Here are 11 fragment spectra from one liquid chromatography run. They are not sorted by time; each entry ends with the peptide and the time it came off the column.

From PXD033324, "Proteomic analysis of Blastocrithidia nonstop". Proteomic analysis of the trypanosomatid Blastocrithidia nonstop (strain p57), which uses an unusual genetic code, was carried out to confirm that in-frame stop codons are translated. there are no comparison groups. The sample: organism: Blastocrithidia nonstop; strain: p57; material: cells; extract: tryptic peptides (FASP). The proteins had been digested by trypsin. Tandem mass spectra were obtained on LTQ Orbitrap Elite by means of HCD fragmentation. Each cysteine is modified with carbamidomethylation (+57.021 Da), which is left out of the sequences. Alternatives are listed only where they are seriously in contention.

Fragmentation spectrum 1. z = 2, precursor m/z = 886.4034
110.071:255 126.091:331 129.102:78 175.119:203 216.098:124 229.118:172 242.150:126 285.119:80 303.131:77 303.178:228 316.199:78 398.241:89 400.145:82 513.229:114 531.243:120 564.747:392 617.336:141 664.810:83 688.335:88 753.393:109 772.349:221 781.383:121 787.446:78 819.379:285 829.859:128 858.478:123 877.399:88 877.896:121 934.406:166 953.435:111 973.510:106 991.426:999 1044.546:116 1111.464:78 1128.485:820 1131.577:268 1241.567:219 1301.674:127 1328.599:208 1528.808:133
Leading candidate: LDSQSLHGDMQQEQR
Estimated confidence: near certain
Peak identities: 991.43 y8; 1128.49 y9; 564.75 y9^2+; 819.38 y6; 110.07 H immonium; 303.18 y2; 772.35 y13^2+; 1241.57 y10; 1328.60 y11; 175.12 y1; 229.12 b2; 934.41 y7; 829.86 y14^2+; 216.10 SQ internal; 781.38 b7; 877.90 precursor-17^2+; 531.24 b5; 513.23 b5-18; 953.44 b9; 753.39 a7; 688.34 y5; 877.40 precursor-18^2+; 664.81 y11^2+; 285.12 SQS-18 internal; 1111.46 y9-17; 303.13 SQS internal
tR = 39.3 min

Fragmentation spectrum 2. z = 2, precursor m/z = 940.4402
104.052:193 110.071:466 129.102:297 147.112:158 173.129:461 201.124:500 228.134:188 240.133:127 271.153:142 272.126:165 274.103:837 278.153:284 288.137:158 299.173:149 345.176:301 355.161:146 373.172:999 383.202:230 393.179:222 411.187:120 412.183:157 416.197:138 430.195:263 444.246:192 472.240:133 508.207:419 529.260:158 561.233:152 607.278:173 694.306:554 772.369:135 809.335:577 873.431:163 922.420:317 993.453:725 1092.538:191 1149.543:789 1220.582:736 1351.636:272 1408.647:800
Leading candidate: VTGDVGMAGVAVDSVEDMK
Estimated confidence: near certain
Peak identities: 373.17 b4; 274.10 TGD internal; 1408.65 y14; 1149.54 y11; 1220.58 y12; 993.45 y9; 201.12 b2; 173.13 a2; 922.42 y8; 345.18 a4; 129.10 y1-18; 278.15 y2; 1351.64 y13; 393.18 y3; 104.05 M immonium; 444.25 a5; 228.13 AGV internal; 272.13 GDV internal; 147.11 y1; 529.26 b6; 288.14 VGM internal; 299.17 AGVA internal; 355.16 b4-18; 472.24 b5; 240.13 b3-18
tR = 73.7 min

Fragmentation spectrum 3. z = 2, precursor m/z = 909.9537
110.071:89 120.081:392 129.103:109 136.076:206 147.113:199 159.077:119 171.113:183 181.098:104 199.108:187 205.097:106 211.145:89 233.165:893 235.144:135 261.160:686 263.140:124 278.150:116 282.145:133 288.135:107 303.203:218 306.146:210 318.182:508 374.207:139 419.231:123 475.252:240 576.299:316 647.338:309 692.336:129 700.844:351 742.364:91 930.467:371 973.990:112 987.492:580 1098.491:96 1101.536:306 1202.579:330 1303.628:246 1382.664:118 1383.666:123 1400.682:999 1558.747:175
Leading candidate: LFGTPTTNGPWATGDGVK
Estimated confidence: near certain
Peak identities: 1400.68 y14; 233.17 a2; 261.16 b2; 987.49 y10; 318.18 b3; 120.08 F immonium; 930.47 y9; 700.84 y14^2+; 1202.58 y12; 576.30 y6; 647.34 y7; 1101.54 y11; 1303.63 y13; 475.25 y5; 303.20 y3; 306.15 FGT internal; 147.11 y1; 199.11 TP internal; 171.11 TP-28 internal; 1558.75 y16; 692.34 y14-17^2+; 1383.67 b14-18; 419.23 b4; 159.08 GT internal; 1382.66 y14-18; 129.10 y1-18; 288.14 FGT-18 internal; 205.10 FG internal; 181.10 TP-18 internal; 742.36 y15-18^2+
tR = 67.5 min

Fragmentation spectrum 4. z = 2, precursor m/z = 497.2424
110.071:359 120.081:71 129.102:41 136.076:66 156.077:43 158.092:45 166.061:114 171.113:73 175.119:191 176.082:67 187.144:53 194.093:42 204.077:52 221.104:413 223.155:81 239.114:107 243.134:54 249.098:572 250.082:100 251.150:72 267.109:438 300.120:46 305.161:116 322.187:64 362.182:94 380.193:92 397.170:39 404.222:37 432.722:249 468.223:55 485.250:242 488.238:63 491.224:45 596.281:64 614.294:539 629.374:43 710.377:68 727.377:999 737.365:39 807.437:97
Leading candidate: EHLEYFR
Estimated confidence: near certain
Peak identities: 727.38 y5; 249.10 b2-18; 614.29 y4; 267.11 b2; 110.07 H immonium; 432.72 y6^2+; 485.25 y3; 175.12 y1; 305.16 y2-17; 239.11 a2; 362.18 b3-18; 380.19 b3; 223.16 HL-28 internal; 251.15 HL internal; 120.08 F immonium; 136.08 Y immonium; 596.28 y4-18; 322.19 y2; 488.24 precursor-18^2+; 468.22 y3-17; 243.13 LE internal; 158.09 y1-17; 491.22 b4-18
tR = 42.7 min

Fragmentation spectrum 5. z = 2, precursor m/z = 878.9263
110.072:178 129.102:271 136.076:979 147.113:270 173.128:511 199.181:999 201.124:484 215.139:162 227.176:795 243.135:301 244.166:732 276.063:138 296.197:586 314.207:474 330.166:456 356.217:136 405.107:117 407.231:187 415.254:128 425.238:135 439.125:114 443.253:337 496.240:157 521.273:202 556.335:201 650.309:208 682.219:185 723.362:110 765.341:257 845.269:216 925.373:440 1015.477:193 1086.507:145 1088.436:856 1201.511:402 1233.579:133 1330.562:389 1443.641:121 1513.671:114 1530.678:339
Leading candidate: ILSLEIYCDENYPK
Estimated confidence: near certain
Peak identities: 199.18 a2; 136.08 Y immonium; 1088.44 y8; 227.18 b2; 244.17 y2; 296.20 b3-18; 173.13 LS-28 internal; 201.12 LS internal; 314.21 b3; 330.17 SLE internal; 925.37 y7; 1201.51 y9; 1330.56 y10; 1530.68 y12; 443.25 LSLE internal; 243.14 LE internal; 129.10 y1-18; 147.11 y1; 765.34 y6; 650.31 y5; 521.27 y4; 556.34 b5; 407.23 y3; 215.14 LE-28 internal; 276.06 CD internal; 356.22 LEI internal; 1443.64 y11; 405.11 CDE internal; 439.13 YCD internal
tR = 73.8 min

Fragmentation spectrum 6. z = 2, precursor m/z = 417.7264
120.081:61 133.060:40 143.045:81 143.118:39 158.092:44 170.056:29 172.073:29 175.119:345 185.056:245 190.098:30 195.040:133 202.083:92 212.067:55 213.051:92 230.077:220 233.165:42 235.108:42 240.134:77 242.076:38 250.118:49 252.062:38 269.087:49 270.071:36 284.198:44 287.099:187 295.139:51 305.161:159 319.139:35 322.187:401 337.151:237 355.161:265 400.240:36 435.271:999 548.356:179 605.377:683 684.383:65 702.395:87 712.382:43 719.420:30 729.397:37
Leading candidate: DNGLLFR
Estimated confidence: near certain
Peak identities: 435.27 y3; 605.38 y5; 322.19 y2; 175.12 y1; 230.08 b2; 287.10 b3; 548.36 y4; 305.16 y2-17; 202.08 a2; 213.05 b2-17; 702.40 y6-17; 120.08 F immonium; 212.07 b2-18; 269.09 b3-18; 284.20 GLL internal; 158.09 y1-17; 270.07 b3-17; 719.42 y6; 172.07 NG internal
tR = 61.9 min

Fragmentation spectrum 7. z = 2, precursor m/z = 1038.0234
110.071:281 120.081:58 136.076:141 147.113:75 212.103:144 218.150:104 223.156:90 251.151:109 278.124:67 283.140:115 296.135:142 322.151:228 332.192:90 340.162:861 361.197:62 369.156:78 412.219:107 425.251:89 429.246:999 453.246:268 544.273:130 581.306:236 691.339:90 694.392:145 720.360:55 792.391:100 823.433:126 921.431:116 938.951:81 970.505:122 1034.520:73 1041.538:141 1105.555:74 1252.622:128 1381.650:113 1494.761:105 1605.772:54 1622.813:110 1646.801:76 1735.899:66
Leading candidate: TTHIQLEFAIETFDPNAK
Estimated confidence: near certain
Peak identities: 429.25 y4; 340.16 b3; 110.07 H immonium; 453.25 b4; 581.31 b5; 322.15 b3-18; 694.39 b6; 212.10 PN internal; 1041.54 b9; 544.27 y5; 1252.62 y11; 823.43 b7; 970.51 b8; 921.43 y8; 283.14 PNA internal; 1381.65 y12; 1622.81 y14; 251.15 HI internal; 412.22 y4-17; 1494.76 y13; 218.15 y2; 792.39 y7; 332.19 y3; 691.34 y6; 223.16 HI-28 internal; 425.25 a4; 1646.80 b14; 147.11 y1; 1105.56 y10; 1034.52 y9; 1735.90 y15; 120.08 F immonium; 1605.77 y14-17
tR = 77.7 min

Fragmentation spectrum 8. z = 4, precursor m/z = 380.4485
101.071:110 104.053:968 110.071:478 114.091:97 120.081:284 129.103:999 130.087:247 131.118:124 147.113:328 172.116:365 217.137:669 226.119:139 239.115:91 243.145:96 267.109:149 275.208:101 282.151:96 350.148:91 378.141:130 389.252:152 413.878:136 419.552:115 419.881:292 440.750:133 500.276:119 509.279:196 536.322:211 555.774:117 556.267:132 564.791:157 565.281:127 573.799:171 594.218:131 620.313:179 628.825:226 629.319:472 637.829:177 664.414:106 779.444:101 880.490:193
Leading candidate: MIQEHTDKFNKK
Estimated confidence: near certain
Peak identities: 129.10 y1-18; 104.05 M immonium; 217.14 a2; 110.07 H immonium; 629.32 y10-17^2+; 147.11 y1; 120.08 F immonium; 130.09 y1-17; 628.83 y10-18^2+; 536.32 y4; 509.28 y8^2+; 880.49 y7; 637.83 y10^2+; 573.80 y9^2+; 564.79 y9-18^2+; 389.25 y3; 267.11 EH internal; 440.75 y7^2+; 565.28 y9-17^2+; 500.28 y8-18^2+; 101.07 Q immonium; 664.41 y5; 779.44 y6; 275.21 y2; 243.15 NK internal; 239.12 HT internal
tR = 24.4 min

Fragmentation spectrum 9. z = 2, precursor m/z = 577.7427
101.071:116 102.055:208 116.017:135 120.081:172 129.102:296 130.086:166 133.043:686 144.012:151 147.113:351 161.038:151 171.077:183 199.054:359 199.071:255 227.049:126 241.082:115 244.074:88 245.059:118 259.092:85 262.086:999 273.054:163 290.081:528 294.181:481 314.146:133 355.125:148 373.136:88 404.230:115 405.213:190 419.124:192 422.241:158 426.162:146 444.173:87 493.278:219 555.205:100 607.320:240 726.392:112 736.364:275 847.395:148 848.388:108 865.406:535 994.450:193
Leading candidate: CEEENAQFK
Estimated confidence: near certain
Peak identities: 262.09 a2; 133.04 a1; 865.41 y7; 290.08 b2; 294.18 y2; 147.11 y1; 129.10 y1-18; 736.36 y6; 607.32 y5; 493.28 y4; 102.06 E immonium; 994.45 y8; 419.12 b3; 405.21 y3-17; 120.08 F immonium; 130.09 y1-17; 422.24 y3; 355.13 EEN-18 internal; 847.40 y7-18; 314.15 NAQ internal; 101.07 Q immonium; 241.08 EE-18 internal; 404.23 y3-18; 848.39 y7-17; 373.14 EEN internal; 444.17 EENA internal; 259.09 EE internal
tR = 31.7 min

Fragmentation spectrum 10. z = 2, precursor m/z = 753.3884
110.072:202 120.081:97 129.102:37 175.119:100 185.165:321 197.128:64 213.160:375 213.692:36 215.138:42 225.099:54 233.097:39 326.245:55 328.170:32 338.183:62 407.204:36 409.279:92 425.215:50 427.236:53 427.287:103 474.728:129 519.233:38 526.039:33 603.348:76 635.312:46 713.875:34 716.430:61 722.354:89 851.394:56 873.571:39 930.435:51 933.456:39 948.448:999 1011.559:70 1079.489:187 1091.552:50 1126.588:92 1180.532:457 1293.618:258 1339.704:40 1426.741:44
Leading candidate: VIITMPESMSLER
Estimated confidence: near certain
Peak identities: 948.45 y8; 1180.53 y10; 213.16 b2; 185.17 a2; 1293.62 y11; 1079.49 y9; 474.73 y8^2+; 175.12 y1; 409.28 b4-18; 722.35 y6; 197.13 IT-18 internal; 851.39 y7; 326.25 b3; 930.44 y8-18; 215.14 IT internal; 233.10 TM internal
tR = 71.4 min

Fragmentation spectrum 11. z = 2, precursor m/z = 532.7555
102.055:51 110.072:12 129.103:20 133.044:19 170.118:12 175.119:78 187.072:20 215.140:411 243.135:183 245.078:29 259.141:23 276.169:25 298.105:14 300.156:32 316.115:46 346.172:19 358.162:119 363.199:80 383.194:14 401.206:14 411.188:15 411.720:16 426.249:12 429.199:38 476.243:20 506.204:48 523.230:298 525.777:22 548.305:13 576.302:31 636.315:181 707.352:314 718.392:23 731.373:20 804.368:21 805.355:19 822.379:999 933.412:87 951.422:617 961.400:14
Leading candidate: IEDALCSTR
Estimated confidence: near certain
Peak identities: 822.38 y7; 951.42 y8; 215.14 a2; 707.35 y6; 523.23 y4; 243.14 b2; 636.32 y5; 358.16 b3; 933.41 y8-18; 363.20 y3; 175.12 y1; 102.06 E immonium; 506.20 y4-17; 316.12 EDA internal; 429.20 b4; 300.16 DAL internal; 245.08 ED internal; 276.17 y2; 259.14 y2-17; 804.37 y7-18; 187.07 DA internal; 133.04 C(cam) immonium; 346.17 y3-17; 805.36 y7-17; 411.19 b4-18; 401.21 a4; 298.11 EDA-18 internal
tR = 40.7 min